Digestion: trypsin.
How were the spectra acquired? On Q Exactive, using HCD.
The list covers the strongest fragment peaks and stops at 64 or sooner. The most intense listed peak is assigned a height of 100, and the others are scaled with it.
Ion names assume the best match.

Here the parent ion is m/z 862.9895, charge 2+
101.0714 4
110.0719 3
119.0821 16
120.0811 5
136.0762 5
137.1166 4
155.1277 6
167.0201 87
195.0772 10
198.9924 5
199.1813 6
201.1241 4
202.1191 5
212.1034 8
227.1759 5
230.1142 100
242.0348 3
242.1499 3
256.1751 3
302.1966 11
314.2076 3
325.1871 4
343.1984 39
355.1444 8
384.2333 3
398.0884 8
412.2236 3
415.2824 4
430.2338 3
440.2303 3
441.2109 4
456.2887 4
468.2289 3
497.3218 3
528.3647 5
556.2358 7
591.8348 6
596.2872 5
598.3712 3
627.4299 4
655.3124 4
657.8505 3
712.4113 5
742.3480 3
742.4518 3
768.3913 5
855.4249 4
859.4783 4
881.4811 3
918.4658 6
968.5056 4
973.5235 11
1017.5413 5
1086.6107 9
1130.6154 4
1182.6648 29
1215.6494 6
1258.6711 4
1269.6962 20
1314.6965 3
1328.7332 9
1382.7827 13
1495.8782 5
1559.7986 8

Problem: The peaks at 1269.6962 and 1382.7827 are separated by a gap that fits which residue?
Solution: Spacing 113.0865 -> leucine or isoleucine (L/I), residue mass 113.0841.

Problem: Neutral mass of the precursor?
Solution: In daltons, 1723.964, from (m/z − 1.00728) × 2.

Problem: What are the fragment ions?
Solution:
| m/z | ion |
|---|---|
| 155.1277 | y1+ |
| 302.1966 | y2+ |
| 415.2824 | y3+ |
| 528.3647 | y4+ |
| 627.4299 | y5+ |
| 1182.6648 | y10+ |
| 591.8348 | y10++ |
| 1269.6962 | y11+ |
| 1382.7827 | y12+ |
| 1495.8782 | y13+ |
| 230.1142 | b2+ |
| 343.1984 | b3+ |
| 137.1166 | y1-H2O+ |
| 212.1034 | b2-H2O+ |
| 325.1871 | b3-H2O+ |
| 202.1191 | a2+ |
| 199.1813 | internal IL-CO |
| 201.1241 | internal LS |
| 227.1759 | internal IL |
| 242.1499 | internal QI |
| 314.2076 | internal ILS |
| 412.2236 | internal LSPN |
| 441.2109 | internal PNTQ |
| 556.2358 | internal PNTQD |
| 101.0714 | Imm-Q |
| 120.0811 | Imm-F |

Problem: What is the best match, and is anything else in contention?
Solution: TQILSPNTQDVLIFK[Label:13C(6)15N(2)] [99%]

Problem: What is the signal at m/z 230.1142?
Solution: m/z 230.1142 is identified as b2+, representing the first 2 residues (TQ), charge 1+.